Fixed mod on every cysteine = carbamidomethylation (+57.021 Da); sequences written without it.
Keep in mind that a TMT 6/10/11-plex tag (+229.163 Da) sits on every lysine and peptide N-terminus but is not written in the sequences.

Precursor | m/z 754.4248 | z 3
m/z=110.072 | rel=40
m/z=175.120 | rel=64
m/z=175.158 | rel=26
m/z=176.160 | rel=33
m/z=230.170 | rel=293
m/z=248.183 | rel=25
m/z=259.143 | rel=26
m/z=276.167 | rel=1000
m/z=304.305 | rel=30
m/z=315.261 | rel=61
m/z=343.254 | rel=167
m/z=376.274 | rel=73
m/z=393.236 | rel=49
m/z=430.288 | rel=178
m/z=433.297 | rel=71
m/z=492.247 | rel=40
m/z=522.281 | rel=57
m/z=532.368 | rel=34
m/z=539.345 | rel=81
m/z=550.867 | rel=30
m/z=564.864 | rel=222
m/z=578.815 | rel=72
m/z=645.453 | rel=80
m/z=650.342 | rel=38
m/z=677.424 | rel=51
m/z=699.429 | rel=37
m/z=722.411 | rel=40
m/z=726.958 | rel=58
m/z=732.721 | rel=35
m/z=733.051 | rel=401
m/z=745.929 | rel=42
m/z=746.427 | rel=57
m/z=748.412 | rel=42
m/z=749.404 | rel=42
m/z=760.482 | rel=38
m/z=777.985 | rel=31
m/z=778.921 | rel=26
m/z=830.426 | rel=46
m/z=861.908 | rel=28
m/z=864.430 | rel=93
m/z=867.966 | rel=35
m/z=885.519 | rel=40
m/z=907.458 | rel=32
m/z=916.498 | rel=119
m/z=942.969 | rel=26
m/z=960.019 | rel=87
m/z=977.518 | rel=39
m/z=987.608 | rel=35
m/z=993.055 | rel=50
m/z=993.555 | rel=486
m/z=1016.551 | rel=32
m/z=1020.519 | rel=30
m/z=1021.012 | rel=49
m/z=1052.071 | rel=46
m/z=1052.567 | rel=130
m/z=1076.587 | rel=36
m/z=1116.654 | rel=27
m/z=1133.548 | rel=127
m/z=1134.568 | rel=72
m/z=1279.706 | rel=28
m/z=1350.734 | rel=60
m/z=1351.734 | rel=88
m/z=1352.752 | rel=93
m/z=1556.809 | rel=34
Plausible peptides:
1. LSPPFKPQVTSETDTR 0.99
Chemical formula: C95[13C]8H167N23[15N]2O31
Mass error: +2.5 ppm
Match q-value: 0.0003
Protein's organism: Rattus norvegicus
Explained peaks:
m/z=110.072 | rel=40 | annotation=?
m/z=175.120 | rel=64 | annotation=y1
m/z=175.158 | rel=26 | annotation=?
m/z=176.160 | rel=33 | annotation=?
m/z=230.170 | rel=293 | annotation=tag ion
m/z=248.183 | rel=25 | annotation=?
m/z=259.143 | rel=26 | annotation=y2-NH3
m/z=276.167 | rel=1000 | annotation=y2
m/z=304.305 | rel=30 | annotation=?
m/z=315.261 | rel=61 | annotation=a1
m/z=343.254 | rel=167 | annotation=b1
m/z=376.274 | rel=73 | annotation=?
m/z=393.236 | rel=49 | annotation=?
m/z=430.288 | rel=178 | annotation=b2
m/z=433.297 | rel=71 | annotation=?
m/z=492.247 | rel=40 | annotation=y4
m/z=522.281 | rel=57 | annotation=?
m/z=532.368 | rel=34 | annotation=?
m/z=539.345 | rel=81 | annotation=?
m/z=550.867 | rel=30 | annotation=?
m/z=564.864 | rel=222 | annotation=b6++
m/z=578.815 | rel=72 | annotation=?
m/z=645.453 | rel=80 | annotation=?
m/z=650.342 | rel=38 | annotation=?
m/z=677.424 | rel=51 | annotation=b8++
m/z=699.429 | rel=37 | annotation=?
m/z=722.411 | rel=40 | annotation=?
m/z=726.958 | rel=58 | annotation=b9++
m/z=732.721 | rel=35 | annotation=?
m/z=733.051 | rel=401 | annotation=?
m/z=745.929 | rel=42 | annotation=?
m/z=746.427 | rel=57 | annotation=?
m/z=748.412 | rel=42 | annotation=precursor-H2O+++
m/z=749.404 | rel=42 | annotation=?
m/z=760.482 | rel=38 | annotation=?
m/z=777.985 | rel=31 | annotation=?
m/z=778.921 | rel=26 | annotation=?
m/z=830.426 | rel=46 | annotation=?
m/z=861.908 | rel=28 | annotation=?
m/z=864.430 | rel=93 | annotation=?
m/z=867.966 | rel=35 | annotation=y13++
m/z=885.519 | rel=40 | annotation=b12++
m/z=907.458 | rel=32 | annotation=?
m/z=916.498 | rel=119 | annotation=y14++
m/z=942.969 | rel=26 | annotation=?
m/z=960.019 | rel=87 | annotation=y15++
m/z=977.518 | rel=39 | annotation=?
m/z=987.608 | rel=35 | annotation=?
m/z=993.055 | rel=50 | annotation=?
m/z=993.555 | rel=486 | annotation=b14++
m/z=1016.551 | rel=32 | annotation=?
m/z=1020.519 | rel=30 | annotation=?
m/z=1021.012 | rel=49 | annotation=?
m/z=1052.071 | rel=46 | annotation=?
m/z=1052.567 | rel=130 | annotation=?
m/z=1076.587 | rel=36 | annotation=?
m/z=1116.654 | rel=27 | annotation=?
m/z=1133.548 | rel=127 | annotation=y10
m/z=1134.568 | rel=72 | annotation=?
m/z=1279.706 | rel=28 | annotation=?
m/z=1350.734 | rel=60 | annotation=?
m/z=1351.734 | rel=88 | annotation=?
m/z=1352.752 | rel=93 | annotation=?
m/z=1556.809 | rel=34 | annotation=?

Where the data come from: The sample analysed here came from Rattus norvegicus. Conditions of this sample: material: adenohypophysis; multiplexed conditions: negative control and GnRH (gonadorelin) treated. Cleaved with trypsin. These are HCD spectra acquired on Q Exactive HF.